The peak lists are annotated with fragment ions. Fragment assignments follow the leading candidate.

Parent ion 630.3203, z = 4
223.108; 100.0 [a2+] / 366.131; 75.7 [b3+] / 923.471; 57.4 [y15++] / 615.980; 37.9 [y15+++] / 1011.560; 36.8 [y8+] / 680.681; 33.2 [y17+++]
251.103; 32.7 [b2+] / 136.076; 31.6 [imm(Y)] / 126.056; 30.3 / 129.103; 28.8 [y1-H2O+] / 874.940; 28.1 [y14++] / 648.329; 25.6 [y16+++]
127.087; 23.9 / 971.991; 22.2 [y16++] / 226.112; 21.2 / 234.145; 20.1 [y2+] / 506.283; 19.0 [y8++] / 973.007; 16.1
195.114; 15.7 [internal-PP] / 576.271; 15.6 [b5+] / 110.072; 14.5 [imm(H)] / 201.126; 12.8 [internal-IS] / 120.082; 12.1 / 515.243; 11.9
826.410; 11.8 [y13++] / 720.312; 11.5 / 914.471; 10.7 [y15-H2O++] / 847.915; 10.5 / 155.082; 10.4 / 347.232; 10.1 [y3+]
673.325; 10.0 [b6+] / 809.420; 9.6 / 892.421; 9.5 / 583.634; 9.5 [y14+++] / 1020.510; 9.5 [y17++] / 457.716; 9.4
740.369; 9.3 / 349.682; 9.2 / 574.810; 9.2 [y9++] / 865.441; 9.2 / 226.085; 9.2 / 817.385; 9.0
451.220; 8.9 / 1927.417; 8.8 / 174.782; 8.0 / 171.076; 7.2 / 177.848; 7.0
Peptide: SYDIPPPPMDEKHPYYQIISK [confident]
Calculated mass: 2517.2250 Da | Mass error: +10.7 ppm | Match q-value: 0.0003 | Source protein: Phosphoglycerate mutase (PGAM2, A0A6J0UGJ9) | Location: 118-138 | Order not fixed by the main ion series: S1-Y2, M9-K12, P14-I18, S20-K21

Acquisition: Species in the dataset: Anolis carolinensis and Pogona vitticeps. The sample: material: back skin. Protease for the digest: trypsin. How were the spectra acquired? On Orbitrap Exploris 480, using HCD.